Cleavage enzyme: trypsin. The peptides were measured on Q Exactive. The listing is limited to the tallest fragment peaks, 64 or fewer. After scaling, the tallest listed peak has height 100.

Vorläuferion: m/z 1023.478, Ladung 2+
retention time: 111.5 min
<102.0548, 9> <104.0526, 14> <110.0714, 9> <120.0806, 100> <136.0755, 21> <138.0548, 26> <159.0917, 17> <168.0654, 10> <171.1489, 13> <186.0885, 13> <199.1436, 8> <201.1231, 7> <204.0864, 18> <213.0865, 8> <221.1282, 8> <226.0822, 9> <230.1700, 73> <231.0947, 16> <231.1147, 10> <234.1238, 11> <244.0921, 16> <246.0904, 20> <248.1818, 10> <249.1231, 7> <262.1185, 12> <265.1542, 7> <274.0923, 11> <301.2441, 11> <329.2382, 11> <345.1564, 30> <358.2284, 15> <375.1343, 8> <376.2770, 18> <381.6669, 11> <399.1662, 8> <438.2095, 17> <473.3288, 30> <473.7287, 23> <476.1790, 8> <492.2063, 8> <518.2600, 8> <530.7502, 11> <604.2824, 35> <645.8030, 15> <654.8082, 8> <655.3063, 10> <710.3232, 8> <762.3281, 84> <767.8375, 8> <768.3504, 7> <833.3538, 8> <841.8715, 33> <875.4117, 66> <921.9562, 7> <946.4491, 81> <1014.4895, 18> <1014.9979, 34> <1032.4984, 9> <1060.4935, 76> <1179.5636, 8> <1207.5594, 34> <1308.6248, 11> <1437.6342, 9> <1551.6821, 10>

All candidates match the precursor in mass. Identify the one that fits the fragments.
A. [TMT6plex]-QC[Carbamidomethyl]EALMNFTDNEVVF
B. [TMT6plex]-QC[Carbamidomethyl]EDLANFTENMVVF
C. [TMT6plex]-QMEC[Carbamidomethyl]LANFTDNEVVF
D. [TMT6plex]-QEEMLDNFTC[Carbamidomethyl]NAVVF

B fits best. b and y ions that find a matching peak: 3 for A, 9 for B, 2 for C and 2 for D.

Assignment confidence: 0.99
Interpreted peaks: 120.0806 -> immonium F, 762.3281 -> b4, 946.4491 -> b6, 1060.4935 -> b7, 230.1700 -> tag ion, 875.4117 -> b5, 1207.5594 -> b8, 345.1564 -> internal-NMV, 246.0904 -> internal-NM, 244.0921 -> internal-EN, 358.2284 -> b1, 104.0526 -> immonium M, 186.0885 -> internal-AN, 171.1489 -> internal-VV-CO, 262.1185 -> internal-NF, 234.1238 -> internal-NF-CO, 231.1147 -> internal-MV, 1551.6821 -> b11, 226.0822 -> internal-EN-H2O, 1032.4984 -> a7, 102.0548 -> immonium E, 1179.5636 -> a8, 476.1790 -> internal-TENM, 199.1436 -> internal-VV, 375.1343 -> internal-ENM, 492.2063 -> internal-NFTE, 518.2600 -> b2, 221.1282 -> internal-FT-CO, 249.1231 -> internal-FT, 265.1542 -> y2